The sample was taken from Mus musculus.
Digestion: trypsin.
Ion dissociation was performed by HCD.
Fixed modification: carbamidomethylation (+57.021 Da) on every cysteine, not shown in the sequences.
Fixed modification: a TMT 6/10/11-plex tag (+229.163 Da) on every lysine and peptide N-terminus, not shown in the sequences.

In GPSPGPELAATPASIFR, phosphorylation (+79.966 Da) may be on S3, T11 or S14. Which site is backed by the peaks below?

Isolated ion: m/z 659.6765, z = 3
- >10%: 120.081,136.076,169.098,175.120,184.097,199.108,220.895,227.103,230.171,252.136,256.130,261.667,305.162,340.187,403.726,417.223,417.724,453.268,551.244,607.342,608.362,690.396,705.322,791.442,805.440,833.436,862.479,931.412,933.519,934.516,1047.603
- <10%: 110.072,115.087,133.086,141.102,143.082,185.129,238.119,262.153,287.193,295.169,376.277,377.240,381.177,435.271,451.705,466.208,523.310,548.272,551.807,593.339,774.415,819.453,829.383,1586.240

The answer is S3, corresponding to GPS(+79.97)PGPELAATPASIFR. A fit to b5 at 705.322, y7 at 791.442 and b7 at 931.412 is obtained with S3 and not with T11. The fragment evidence, y6 at 690.396, b5 at 705.322 and b7 at 931.412, agrees with S3 but not with S14.

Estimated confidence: confident
Peak identities: 115.087 [internal AA-28], 120.081 [imm. F], 141.102 [internal PA-28], 143.082 [internal AA], 169.098 [internal PA], 175.120 [y1], 185.129 [internal LA], 199.108 [internal TP], 227.103 [internal PE], 230.171 [whole tag], 238.119 [internal PAS-18], 252.136 [internal PGP], 256.130 [internal PAS], 287.193 [b1], 305.162 [y2-17], 340.187 [internal PEL], 381.177 [internal PGPE], 435.271 [y3], 453.268 [b3-98], 551.244 [b3], 593.339 [y5], 607.342 [b5-98], 690.396 [y6], 705.322 [b5], 774.415 [y7-17], 791.442 [y7], 833.436 [b7-98], 862.479 [y8], 931.412 [b7], 933.519 [y9]